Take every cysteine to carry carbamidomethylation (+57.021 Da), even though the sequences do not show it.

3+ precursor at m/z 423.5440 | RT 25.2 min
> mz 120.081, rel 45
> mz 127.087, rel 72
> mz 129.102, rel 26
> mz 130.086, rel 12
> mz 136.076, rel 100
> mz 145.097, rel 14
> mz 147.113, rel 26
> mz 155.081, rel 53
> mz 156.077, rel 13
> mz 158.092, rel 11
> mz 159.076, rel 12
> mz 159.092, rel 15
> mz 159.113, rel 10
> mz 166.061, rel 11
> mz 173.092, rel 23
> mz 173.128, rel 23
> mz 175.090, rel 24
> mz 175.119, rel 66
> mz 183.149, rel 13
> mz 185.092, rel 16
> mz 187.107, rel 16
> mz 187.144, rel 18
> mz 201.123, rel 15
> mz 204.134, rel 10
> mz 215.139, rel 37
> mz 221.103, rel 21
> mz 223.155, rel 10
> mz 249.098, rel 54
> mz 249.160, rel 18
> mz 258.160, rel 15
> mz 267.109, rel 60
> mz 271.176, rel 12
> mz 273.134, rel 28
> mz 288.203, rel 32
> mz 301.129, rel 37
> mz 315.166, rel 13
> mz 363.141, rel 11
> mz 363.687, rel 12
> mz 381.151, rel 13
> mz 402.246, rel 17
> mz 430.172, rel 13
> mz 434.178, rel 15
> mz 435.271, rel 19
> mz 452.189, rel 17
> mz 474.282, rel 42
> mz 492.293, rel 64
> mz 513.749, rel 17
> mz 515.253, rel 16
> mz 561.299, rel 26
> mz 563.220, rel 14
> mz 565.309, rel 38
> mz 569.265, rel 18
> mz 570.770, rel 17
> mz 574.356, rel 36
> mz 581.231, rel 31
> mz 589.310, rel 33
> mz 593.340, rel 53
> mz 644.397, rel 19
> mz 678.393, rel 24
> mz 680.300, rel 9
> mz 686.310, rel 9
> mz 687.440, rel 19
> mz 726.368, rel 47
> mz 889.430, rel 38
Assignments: 175.119 is y1; 288.203 is y2; 474.282 is y3; 589.310 is y4; 726.368 is y5; 363.687 is y5^2+; 889.430 is y6; 513.749 is y7^2+; 158.092 is y1-NH3; 271.176 is y2-NH3; 569.265 is y8-H2O^2+; 215.139 is a2; 430.172 is EHY internal; 136.076 is imm. Y; 159.092 is imm. W
Assignment: IEHYHDWLR
How sure: very strong
Monoisotopic mass: 1267.6098 Da; Mass error: +0.3 ppm; Share of listed intensity explained: 30%; Bond coverage: 7 of 8; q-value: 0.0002; Protein match: Protein YciE (yciE, P21363); Taxon: Escherichia coli; Neutral mass: 1267.610 Da; Residues whose order the peaks leave open: I1-E2

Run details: The sample analysed here came from Escherichia coli. Experimental condition: material: cells; medium: M9 minimal medium with glucose; extract: TCA-acetone protein extract, FASP tryptic digest; treatment: 13C-glucose labelling; dose: 5% 13C atom abundance. Protease used: trypsin. Acquisition details: instrument Orbitrap Fusion, fragmentation HCD.